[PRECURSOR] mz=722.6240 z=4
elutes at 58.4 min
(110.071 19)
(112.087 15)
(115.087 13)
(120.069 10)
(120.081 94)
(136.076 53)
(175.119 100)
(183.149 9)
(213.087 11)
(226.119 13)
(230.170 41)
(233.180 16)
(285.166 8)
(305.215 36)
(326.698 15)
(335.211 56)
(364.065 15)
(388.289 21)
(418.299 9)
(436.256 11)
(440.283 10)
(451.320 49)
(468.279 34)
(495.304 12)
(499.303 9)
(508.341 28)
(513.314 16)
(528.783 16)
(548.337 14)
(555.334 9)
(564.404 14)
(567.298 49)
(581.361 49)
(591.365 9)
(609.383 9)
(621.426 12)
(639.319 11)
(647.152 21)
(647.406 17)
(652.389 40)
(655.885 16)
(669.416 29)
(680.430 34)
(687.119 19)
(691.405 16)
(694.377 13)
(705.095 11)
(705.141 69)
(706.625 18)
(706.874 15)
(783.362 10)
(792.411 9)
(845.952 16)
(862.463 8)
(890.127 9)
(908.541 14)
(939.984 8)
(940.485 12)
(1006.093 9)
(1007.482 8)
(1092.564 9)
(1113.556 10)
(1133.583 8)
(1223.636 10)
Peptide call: (+304.21)-YLVLDEADRM(+15.99)LDMGFEPQIRR - strong
PTMs: a TMTpro tag on the N-terminus and oxidation on M10; Share of listed intensity explained: 51%; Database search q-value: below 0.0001; Observed mass: 2886.467 Da
Ion assignments:
ion	m/z
y(1)	175.119
y(5)	669.416
y(5) 2+	335.211
y(9)	1133.583
y(9) 2+	567.298
b(1)	468.279
b(2)	581.361
b(3)	680.430
b(5)	908.541
y(4)-NH3	555.334
y(5)-NH3	652.389
y(5)-NH3 2+	326.698
a(1)	440.283
precursor-CH4SO 4+	706.625
internal PQ	226.119
internal PQIR	495.304
imm R-NH3	112.087
imm F	120.081
imm Y	136.076
intact tag	305.215
precursor-CH4SO 4+ M+1	706.874

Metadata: Sample from Homo sapiens. Experimental condition: strain: LNCaP; material: nuclear lysate. enzyme=trypsin. Fragmentation: HCD; instrument: Orbitrap Exploris 480.